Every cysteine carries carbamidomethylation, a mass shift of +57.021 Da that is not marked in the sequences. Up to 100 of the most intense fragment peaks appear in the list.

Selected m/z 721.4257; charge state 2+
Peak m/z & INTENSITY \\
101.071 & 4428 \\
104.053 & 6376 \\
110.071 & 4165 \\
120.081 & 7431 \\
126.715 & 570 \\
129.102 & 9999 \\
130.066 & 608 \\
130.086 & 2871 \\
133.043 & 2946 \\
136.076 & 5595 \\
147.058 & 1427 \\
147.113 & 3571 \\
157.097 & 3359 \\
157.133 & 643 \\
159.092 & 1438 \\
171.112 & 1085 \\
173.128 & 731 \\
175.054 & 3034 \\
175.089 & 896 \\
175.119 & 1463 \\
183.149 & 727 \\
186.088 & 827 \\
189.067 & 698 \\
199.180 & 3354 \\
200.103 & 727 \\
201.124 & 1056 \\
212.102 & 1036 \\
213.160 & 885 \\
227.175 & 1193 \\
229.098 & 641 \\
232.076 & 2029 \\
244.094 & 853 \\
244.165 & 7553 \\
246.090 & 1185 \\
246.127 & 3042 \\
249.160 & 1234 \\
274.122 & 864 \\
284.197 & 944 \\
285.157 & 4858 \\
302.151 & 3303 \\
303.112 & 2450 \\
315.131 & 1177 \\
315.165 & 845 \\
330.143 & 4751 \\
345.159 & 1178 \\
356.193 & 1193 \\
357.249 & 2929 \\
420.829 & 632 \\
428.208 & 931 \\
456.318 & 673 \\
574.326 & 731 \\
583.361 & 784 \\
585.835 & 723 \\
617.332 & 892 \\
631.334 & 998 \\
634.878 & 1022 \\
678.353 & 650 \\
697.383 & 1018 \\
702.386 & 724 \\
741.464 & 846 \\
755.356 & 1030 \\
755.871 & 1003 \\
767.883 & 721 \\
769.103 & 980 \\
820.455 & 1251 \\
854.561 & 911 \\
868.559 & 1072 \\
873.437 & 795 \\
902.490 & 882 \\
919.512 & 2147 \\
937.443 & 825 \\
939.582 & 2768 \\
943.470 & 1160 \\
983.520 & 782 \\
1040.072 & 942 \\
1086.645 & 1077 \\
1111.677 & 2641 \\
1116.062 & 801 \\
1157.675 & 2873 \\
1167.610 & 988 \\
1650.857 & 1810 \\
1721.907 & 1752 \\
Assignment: GVQAFADALLVIPK (0.99)
Modified residues: none
Calculated mass: 1440.8341 Da
Bond coverage: 10 of 13
From protein: Uncharacterized protein (NEMVEDRAFT_v1g160314, A7RLY5)
Location: 438-451
Organism: Nematostella vectensis
Observed mass: 1440.837 Da
Order taken from the database: G1-V2, D7-L9
Peak annotations:
101.071  imm Q
120.081  imm F
129.102  a2
130.086  y1-17
147.113  y1
157.097  b2
244.165  y2
285.157  b3
356.193  b4
357.249  y3
456.318  y4
634.878  y12-17^2
868.559  y8
873.437  b9
939.582  y9
1086.645  y10
1157.675  y11

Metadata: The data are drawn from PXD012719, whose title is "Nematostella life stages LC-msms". In terms of species, the sample is from Nematostella vectensis. Proteins were cut into peptides with trypsin. Spectra from Q Exactive. Where isotope peaks gave a fragment's charge, it was converted to its singly charged m/z.